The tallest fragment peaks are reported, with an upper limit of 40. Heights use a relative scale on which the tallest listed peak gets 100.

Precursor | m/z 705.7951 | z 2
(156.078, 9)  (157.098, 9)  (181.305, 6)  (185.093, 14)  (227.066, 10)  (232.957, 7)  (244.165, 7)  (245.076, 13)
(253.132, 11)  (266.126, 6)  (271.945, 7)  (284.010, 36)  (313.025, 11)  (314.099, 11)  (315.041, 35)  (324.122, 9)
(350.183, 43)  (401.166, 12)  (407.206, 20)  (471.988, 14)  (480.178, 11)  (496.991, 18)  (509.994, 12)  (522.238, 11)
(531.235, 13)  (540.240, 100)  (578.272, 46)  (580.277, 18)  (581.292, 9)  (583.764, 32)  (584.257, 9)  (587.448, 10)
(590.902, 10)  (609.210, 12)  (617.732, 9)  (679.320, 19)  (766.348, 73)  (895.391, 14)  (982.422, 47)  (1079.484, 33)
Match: EDSPSESTGNGPPH 99%
PTMs: none
Elemental formula: C56H83N17O26
Calculated monoisotopic mass: 1409.5695 Da
Matched intensity: 66%
Bonds covered: 11 of 13
From protein: Optineurin (OPTN, Q96CV9)
Location: 13-26
Precursor neutral mass: 1409.576 Da
Order not shown by the fragments: E1-D2, G9-N10
Explained peaks: 156.078 y1+; 157.098 internal SP-CO; 185.093 internal SP; 227.066 b2-H2O+; 245.076 b2+; 253.132 y2+; 314.099 b3-H2O+; 350.183 y3+; 401.166 internal SPSE; 407.206 y4+; 531.235 y11-H2O++; 540.240 y11++; 578.272 y6+; 583.764 y12++; 679.320 y7+; 766.348 y8+; 895.391 y9+; 982.422 y10+; 1079.484 y11+

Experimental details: Sample species: Homo sapiens. Ion dissociation was performed by HCD.